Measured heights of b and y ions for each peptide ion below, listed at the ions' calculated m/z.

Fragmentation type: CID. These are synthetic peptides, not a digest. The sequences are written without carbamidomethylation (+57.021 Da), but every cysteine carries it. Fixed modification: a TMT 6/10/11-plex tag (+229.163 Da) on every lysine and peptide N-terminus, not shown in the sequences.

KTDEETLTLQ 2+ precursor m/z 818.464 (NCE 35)
[531.2976,8] b5²⁺
[581.8214,22] b6²⁺
[587.4281,3] b1
[638.3635,39] b7²⁺
[688.8873,100] b8²⁺
[745.4293,62] b9²⁺
[803.5027,14] b3
[932.5453,3] b4
[1061.5879,5] b5
[1162.6356,4] b6
[1275.7196,8] b7
[1376.7673,4] b8
[1489.8514,1] b9

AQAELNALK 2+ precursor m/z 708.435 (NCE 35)
[301.2073,47] b1
[376.2757,100] y1
[429.2659,42] b2
[489.3598,39] y2
[500.3030,33] b3
[558.3347,6] y8²⁺
[560.3969,39] y3
[629.3456,100] b4
[674.4398,69] y4
[742.4297,44] b5
[787.5239,69] y5
[856.4726,50] b6
[916.5665,44] y6
[927.5097,56] b7
[987.6036,50] y7
[1040.5938,64] b8
[1115.6622,58] y8

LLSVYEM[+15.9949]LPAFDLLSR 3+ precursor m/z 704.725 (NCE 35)
[244.6632,3] y4²⁺
[262.1510,9] y2
[343.2543,2] b1
[375.2350,3] y3
[456.3383,4] b2
[459.7558,59] y8²⁺
[488.3191,4] y4
[516.2979,9] y9²⁺
[543.3704,3] b3
[589.8156,9] y10²⁺
[603.3461,15] y5
[642.4388,22] b4
[654.3369,13] y11²⁺
[735.8685,3] y12²⁺
[750.4145,17] y6
[785.4027,1] y13²⁺
[805.5021,12] b5
[821.4516,6] y7
[828.9187,2] y14²⁺
[918.5043,100] y8
[934.5447,11] b6
[1031.5884,7] y9
[1081.5801,20] b7
[1178.6238,3] y10
[1194.6642,23] b8

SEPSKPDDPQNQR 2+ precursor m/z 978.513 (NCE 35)
[446.2448,3] b2
[642.3318,100] y5
[657.8507,1] b8²⁺
[755.8942,6] y11²⁺
[757.3588,11] y6
[891.4572,1] b12²⁺
[969.4385,3] y8
[987.5875,6] b5
[1199.6672,20] b7
[1314.6942,72] b8
[1510.7811,3] y11

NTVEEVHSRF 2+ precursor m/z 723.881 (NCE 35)
[322.1874,5] y2
[323.1770,1] y5²⁺
[344.2131,19] b1
[387.6983,1] y6²⁺
[409.2194,12] y3
[445.2608,24] b2
[452.2196,2] y7²⁺
[501.7538,3] y8²⁺
[519.7745,24] b7²⁺
[544.3292,21] b3
[546.2783,23] y4
[552.2776,7] y9²⁺
[563.2905,16] b8²⁺
[641.3411,84] b9²⁺
[645.3467,94] y5
[673.3718,69] b4
[774.3893,60] y6
[802.4144,100] b5
[901.4828,69] b6
[903.4319,32] y7
[1002.5003,27] y8
[1038.5417,19] b7
[1103.5480,32] y9
[1125.5737,6] b8

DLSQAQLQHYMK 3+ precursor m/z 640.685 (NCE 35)
[335.6934,1] y3²⁺
[345.1971,4] b1
[376.2757,32] y1
[404.2229,34] y4²⁺
[458.2812,7] b2
[468.2522,3] y5²⁺
[507.3162,95] y2
[524.7942,10] y6²⁺
[545.3132,7] b3
[624.3420,14] y8²⁺
[625.8382,57] b9²⁺
[670.3796,100] y3
[673.3718,28] b4
[688.3713,1] y9²⁺
[707.3698,37] b10²⁺
[731.8873,3] y10²⁺
[744.4089,15] b5
[772.8901,15] b11²⁺
[788.4294,5] y11²⁺
[807.4385,54] y4
[872.4675,52] b6
[935.4970,13] y5
[985.5516,23] b7
[1048.5811,5] y6
[1113.6101,31] b8